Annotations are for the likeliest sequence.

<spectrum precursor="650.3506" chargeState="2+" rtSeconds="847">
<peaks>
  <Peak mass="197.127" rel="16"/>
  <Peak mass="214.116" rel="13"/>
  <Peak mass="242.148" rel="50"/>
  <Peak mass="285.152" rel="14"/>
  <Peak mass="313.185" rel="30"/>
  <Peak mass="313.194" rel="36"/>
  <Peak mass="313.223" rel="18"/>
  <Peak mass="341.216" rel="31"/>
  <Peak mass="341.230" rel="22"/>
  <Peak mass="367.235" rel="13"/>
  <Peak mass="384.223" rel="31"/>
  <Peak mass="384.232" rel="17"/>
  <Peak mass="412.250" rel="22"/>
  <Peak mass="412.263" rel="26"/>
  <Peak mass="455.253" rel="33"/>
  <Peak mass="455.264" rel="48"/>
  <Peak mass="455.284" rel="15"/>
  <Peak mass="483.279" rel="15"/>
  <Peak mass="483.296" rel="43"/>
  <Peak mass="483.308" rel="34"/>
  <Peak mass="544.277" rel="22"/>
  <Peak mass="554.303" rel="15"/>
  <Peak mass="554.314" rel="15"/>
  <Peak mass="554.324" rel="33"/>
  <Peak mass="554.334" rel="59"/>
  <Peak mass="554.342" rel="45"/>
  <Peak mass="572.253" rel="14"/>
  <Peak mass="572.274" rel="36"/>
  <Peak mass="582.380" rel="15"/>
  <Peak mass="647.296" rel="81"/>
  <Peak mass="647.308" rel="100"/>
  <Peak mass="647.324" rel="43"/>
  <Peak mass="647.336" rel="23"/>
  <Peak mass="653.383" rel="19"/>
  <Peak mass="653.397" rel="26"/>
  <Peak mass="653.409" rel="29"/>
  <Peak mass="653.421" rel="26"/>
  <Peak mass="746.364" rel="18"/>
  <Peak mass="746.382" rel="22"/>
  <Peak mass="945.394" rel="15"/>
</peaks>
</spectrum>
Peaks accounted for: 647.296 [y8], 746.364 [y9], 242.148 [b3], 341.216 [b4], 412.250 [b5], 483.296 [b6], 554.334 [b7], 653.397 [b8], 214.116 [y3-H2O], 313.223 [a4], 313.185 [internal VAAA]
Proposed sequence: AAVVAAAVPSSGSGVG
How sure: 0.90
Calculated mass: 1298.6830 Da; Intensity explained: 33%; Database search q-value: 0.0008; Source protein: Mitochondrial import receptor subunit TOM70 (TOMM70, O94826); Position in protein: 9-24; Measured neutral mass: 1298.687 Da; Order not shown by the fragments: A1-V3, P9-G16

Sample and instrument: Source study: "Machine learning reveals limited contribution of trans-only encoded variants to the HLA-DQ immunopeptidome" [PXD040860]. Source species: Homo sapiens. Experimental condition: run type: fraction series; strain: IHW09090; material: HLA-homozygous B lymphoblastoid cells; medium: RPMI with 15% fetal bovine serum and sodium pyruvate; extract: HLA-DQ-bound peptides (SPVL3 antibody affinity eluate); fraction: RP-HPLC fraction 18. No protease was used to prepare these peptides. Tandem mass spectra were obtained on TripleTOF 5600.